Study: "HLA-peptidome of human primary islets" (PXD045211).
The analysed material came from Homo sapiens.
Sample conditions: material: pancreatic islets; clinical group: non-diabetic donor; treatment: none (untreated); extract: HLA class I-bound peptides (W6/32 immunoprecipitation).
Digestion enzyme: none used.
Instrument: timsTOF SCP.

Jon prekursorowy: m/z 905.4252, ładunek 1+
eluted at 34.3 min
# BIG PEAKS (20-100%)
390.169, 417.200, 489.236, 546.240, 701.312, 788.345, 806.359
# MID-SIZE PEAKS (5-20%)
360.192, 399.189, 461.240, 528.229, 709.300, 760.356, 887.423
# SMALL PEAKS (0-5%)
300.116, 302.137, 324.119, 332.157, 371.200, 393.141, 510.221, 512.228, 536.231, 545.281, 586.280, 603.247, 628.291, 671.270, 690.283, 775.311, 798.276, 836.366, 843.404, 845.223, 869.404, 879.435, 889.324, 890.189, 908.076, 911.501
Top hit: VPYEPDSV [99%]
Precursor mass error: +0.1 ppm | Intensity explained: 87% | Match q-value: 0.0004 | Protein match: IST1 homolog (IST1, P53990) | Residues: 175-182 | Protein's organism: Homo sapiens | Observed mass: 904.418 Da
Assigned peaks:
300.12,int(PDS)
302.14,y3-H2O
360.19,b3
390.17,int(PYE)
399.19,y4-H2O
417.20,y4
461.24,a4
489.24,b4
528.23,y5-H2O
546.24,y5
586.28,b5
701.31,b6
709.30,y6
760.36,a7
788.35,b7
806.36,y7
887.42,precursor-H2O